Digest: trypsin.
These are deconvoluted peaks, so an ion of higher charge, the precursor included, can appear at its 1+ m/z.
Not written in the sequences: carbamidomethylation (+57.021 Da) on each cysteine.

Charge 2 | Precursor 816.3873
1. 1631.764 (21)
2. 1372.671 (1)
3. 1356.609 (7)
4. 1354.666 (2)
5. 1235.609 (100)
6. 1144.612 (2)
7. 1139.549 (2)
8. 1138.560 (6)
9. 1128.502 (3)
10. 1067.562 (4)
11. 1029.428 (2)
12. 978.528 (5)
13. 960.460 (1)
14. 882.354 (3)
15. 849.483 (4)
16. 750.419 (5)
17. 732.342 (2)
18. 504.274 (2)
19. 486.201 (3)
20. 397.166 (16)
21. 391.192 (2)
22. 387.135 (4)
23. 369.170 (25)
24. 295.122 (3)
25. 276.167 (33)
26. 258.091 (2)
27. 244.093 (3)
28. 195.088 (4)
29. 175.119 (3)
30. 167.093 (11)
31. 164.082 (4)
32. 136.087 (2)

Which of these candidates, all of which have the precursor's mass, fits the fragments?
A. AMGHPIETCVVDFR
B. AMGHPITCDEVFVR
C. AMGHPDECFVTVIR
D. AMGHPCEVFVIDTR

D, which is AMGHPCEVFVIDTR.

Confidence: secure
Labelled peaks: 167.093 is internal GH-CO; 175.119 is y_1; 195.088 is internal GH; 258.091 is internal PC; 276.167 is y_2; 369.170 is a_4; 387.135 is internal PCE; 391.192 is y_3; 397.166 is b_4; 486.201 is internal PCEV; 504.274 is y_4; 732.342 is internal PCEVFV; 750.419 is y_6; 849.483 is y_7; 882.354 is b_8; 978.528 is y_8; 1029.428 is b_9; 1128.502 is b_10; 1138.560 is y_9; 1235.609 is y_10; 1354.666 is y_11-H2O; 1356.609 is b_12; 1372.671 is y_11; 1631.764 is parent